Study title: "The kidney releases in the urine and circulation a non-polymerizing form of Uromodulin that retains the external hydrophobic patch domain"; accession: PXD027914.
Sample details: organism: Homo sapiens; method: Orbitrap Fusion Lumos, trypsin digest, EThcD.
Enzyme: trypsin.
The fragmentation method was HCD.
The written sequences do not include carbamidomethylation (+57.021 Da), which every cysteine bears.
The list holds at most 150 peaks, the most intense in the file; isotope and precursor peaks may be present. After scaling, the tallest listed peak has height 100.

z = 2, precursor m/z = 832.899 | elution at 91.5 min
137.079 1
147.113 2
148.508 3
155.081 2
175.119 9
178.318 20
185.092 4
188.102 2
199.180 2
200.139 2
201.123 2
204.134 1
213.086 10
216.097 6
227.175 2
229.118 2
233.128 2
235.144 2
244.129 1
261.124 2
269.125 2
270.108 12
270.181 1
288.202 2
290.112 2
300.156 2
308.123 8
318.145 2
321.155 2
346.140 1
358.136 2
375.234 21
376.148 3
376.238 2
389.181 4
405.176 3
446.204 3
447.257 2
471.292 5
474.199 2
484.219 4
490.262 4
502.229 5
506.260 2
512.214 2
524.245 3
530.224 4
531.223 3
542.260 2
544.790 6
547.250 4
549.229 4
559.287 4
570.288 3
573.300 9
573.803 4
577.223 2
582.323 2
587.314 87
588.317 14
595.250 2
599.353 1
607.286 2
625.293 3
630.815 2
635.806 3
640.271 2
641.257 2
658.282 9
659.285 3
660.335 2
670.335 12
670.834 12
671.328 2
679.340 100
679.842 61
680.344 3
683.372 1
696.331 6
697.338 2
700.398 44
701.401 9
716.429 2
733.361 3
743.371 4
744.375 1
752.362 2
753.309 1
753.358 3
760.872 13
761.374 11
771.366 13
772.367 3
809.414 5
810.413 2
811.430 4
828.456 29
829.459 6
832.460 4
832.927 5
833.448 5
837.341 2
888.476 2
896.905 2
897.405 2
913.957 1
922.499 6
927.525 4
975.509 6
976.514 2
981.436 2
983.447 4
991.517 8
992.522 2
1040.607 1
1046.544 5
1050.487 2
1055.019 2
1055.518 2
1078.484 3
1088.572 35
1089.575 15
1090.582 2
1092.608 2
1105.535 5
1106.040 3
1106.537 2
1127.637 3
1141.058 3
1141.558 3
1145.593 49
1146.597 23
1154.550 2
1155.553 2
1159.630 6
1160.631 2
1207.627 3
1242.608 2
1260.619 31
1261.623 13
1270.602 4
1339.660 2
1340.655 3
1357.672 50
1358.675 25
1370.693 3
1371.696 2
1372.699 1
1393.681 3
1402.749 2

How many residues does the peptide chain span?
It contains 15 residues.

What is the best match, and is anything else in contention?
SGYPDGPYQLPDSLR
Posterior probability: 99%

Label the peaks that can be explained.
175.119 y1, 288.202 y2, 375.234 y3, 490.262 y4, 587.314 y5, 700.398 y6, 828.456 y7, 991.517 y8, 1088.572 y9, 544.790 y9 2+, 1145.593 y10, 573.300 y10 2+, 1260.619 y11, 630.815 y11 2+, 1357.672 y12, 679.340 y12 2+, 760.872 y13 2+, 308.123 b3, 405.176 b4, 577.223 b6, 837.341 b8, 1078.484 b10, 570.288 y5-NH3, 683.372 y6-NH3, 811.430 y7-NH3, 1242.608 y11-H2O, 1339.660 y12-H2O, 1340.655 y12-NH3, 670.335 y12-H2O 2+, 752.362 y13-NH3 2+, 290.112 b3-H2O, 549.229 a6, 1050.487 a10, 155.081 int. GP, 185.092 int. PD-CO, 201.123 int. SL, 213.086 int. PD, 233.128 int. YP-CO, 261.124 int. YP, 270.108 int. PDG, 318.145 int. GYP, 376.148 int. YPD, 389.181 int. PYQ, 446.204 int. GPYQ, 530.224 int. PDGPY, 658.282 int. PDGPYQ, 376.238 y3 13C, 531.223 int. PDGPY 13C, 573.803 y10 2+ 13C, 588.317 y5 13C, 659.285 int. PDGPYQ 13C, 670.834 y12-H2O 2+ 13C, 679.842 y12 2+ 13C, 680.344 y12 2+ 13C2, 701.401 y6 13C, 761.374 y13 2+ 13C, 829.459 y7 13C, 992.522 y8 13C, 1089.575 y9 13C, 1090.582 y9 13C2, 1146.597 y10 13C, 1261.623 y11 13C, 1358.675 y12 13C

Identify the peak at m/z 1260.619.
What appears at m/z 1260.619 is y11, namely the last 11 residues (DGPYQLPDSLR), charge 1+.